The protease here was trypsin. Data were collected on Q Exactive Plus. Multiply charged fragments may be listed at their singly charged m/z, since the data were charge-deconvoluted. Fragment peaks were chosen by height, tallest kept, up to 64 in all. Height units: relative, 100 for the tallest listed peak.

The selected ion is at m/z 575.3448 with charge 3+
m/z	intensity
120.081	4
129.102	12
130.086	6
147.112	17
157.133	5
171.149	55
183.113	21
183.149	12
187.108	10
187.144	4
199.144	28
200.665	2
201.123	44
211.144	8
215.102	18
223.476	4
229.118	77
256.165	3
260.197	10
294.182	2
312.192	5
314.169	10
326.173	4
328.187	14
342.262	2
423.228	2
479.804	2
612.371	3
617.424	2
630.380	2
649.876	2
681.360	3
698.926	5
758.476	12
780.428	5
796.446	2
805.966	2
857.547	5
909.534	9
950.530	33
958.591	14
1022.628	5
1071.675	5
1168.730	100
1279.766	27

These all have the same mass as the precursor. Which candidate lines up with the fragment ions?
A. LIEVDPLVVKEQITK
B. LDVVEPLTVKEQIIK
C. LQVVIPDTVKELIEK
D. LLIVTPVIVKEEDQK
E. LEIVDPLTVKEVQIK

Option: B; peptide: LDVVEPLTVKEQIIK.

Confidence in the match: firm
Interpreted peaks:
mz,ion
129.102,y1-H2O
130.086,y1-NH3
147.112,y1
171.149,internal-VV-CO
183.149,internal-PL-CO
187.108,internal-DV-CO
187.144,y3²⁺
199.144,internal-VV
201.123,a2
211.144,internal-PL
215.102,internal-DV
229.118,b2
260.197,y2
294.182,internal-PLT-H2O
312.192,internal-PLT
314.169,internal-DVV
326.173,internal-VEP
328.187,b3
479.804,y8²⁺
612.371,y5-H2O
630.380,y5
698.926,y12²⁺
758.476,y6
805.966,y14²⁺
857.547,y7
958.591,y8
1071.675,y9
1168.730,y10
1279.766,y11-H2O